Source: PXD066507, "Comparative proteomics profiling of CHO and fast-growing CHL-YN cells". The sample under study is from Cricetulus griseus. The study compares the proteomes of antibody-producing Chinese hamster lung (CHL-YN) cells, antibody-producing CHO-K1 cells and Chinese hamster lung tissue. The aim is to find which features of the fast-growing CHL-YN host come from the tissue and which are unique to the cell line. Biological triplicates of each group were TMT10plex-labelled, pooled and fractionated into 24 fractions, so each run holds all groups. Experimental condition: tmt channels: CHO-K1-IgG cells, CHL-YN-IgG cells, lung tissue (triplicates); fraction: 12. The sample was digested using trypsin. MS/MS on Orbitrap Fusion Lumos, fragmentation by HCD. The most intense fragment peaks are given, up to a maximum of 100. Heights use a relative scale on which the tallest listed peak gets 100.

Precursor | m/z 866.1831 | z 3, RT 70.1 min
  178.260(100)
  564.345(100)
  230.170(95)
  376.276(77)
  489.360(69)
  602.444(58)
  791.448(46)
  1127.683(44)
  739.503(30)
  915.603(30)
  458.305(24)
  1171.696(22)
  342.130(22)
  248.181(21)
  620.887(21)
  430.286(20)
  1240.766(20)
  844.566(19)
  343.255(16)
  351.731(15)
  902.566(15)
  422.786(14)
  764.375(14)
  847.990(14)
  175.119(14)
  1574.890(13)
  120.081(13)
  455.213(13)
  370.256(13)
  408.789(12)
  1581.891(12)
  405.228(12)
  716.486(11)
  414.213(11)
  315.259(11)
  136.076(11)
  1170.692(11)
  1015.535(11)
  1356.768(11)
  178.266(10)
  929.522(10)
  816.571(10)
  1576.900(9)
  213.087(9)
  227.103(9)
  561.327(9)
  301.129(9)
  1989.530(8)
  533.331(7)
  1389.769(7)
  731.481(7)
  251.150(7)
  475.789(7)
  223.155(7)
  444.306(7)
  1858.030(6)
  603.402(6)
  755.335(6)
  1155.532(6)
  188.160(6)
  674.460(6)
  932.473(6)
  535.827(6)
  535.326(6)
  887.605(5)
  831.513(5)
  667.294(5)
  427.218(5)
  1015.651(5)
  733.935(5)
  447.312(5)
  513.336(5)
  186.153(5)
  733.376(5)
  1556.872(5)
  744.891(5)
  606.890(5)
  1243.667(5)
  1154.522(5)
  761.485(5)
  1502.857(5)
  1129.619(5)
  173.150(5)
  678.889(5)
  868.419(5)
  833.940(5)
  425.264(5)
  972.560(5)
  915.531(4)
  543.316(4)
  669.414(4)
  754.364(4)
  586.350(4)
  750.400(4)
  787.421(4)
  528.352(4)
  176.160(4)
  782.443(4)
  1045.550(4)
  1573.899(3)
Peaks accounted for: 376.276 is y1 +K(tmt), 489.360 is y2 +I, 602.444 is y3 +L, 739.503 is y4 +H, 370.256 is y4^2+, 902.566 is y5 +Y, 1015.651 is y6 +L, 1356.768 is y9 +PED, 678.889 is y9^2+, 674.460 is b2 +(tmt)-SK(tmt), 731.481 is b3 +G, 844.566 is b4 +L, 422.786 is b4^2+, 915.603 is b5 +A, 458.305 is b5^2+, 1127.683 is b7 +PD, 564.345 is b7^2+, 1240.766 is b8 +L, 620.887 is b8^2+, 669.414 is b9^2+ +P, 733.935 is b10^2+ +E, 1581.891 is b11 +D, 791.448 is b11^2+, 847.990 is b12^2+ +L, 1858.030 is b13 +Y, 929.522 is b13^2+, 782.443 is b11-H2O^2+, 816.571 is a4, 887.605 is a5, 213.087 is int PD, 223.155 is int HL-CO, 227.103 is int PE, 251.150 is int HL, 301.129 is int YH, 342.130 is int PED, 414.213 is int LYH, 455.213 is int DLPE, 667.294 is int PDLPED, 755.335 is int PEDLYH, 136.076 is imm. Y, 230.170 is whole tag
Proposed peptide: (tmt)-SK(tmt)GLAPDLPEDLYHLIK(tmt) (moderate, 65%); else (tmt)-SK(tmt)GLAPDIPEDLYHLIK(tmt) (very low, 30%)
Observed mass: 2595.527 Da
Probably co-isolated: (tmt)-ISMPEIDLNLK(tmt) [z=2] - 430.286 is b2, 561.327 is b3, 603.402 is y3, 716.486 is y4, 787.421 is b5, 831.513 is y5, 1015.535 is b7, 1170.692 is y8